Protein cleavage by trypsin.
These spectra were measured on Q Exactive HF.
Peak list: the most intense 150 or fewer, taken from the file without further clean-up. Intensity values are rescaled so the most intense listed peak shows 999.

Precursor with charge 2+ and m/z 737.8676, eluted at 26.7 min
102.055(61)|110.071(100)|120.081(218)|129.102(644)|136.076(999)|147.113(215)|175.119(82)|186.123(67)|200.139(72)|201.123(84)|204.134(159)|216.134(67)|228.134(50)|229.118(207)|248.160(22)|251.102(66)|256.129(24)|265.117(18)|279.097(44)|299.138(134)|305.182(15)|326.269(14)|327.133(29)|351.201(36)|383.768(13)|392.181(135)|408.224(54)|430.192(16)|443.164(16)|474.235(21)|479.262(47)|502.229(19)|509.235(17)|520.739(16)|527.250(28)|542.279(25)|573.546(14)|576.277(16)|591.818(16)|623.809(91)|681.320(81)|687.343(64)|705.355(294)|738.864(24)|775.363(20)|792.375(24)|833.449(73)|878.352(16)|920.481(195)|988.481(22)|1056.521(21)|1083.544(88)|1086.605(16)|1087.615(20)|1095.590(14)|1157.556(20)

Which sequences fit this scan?
LDYYSKPEAGFGK [99%]

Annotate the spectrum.
102.055 is E immonium; 120.081 is F immonium; 129.102 is y1-H2O; 136.076 is Y immonium; 147.113 is y1; 186.123 is y2-H2O; 201.123 is a2; 204.134 is y2; 216.134 is internal SK; 229.118 is b2; 251.102 is internal YS; 279.097 is internal DY; 299.138 is internal YY-CO; 327.133 is internal YY; 351.201 is y3; 392.181 is b3; 408.224 is y4; 479.262 is y5; 502.229 is internal PEAGF; 542.279 is y10++; 623.809 is y11++; 681.320 is y12++; 687.343 is y7-H2O; 705.355 is y7; 833.449 is y8; 920.481 is y9; 1083.544 is y10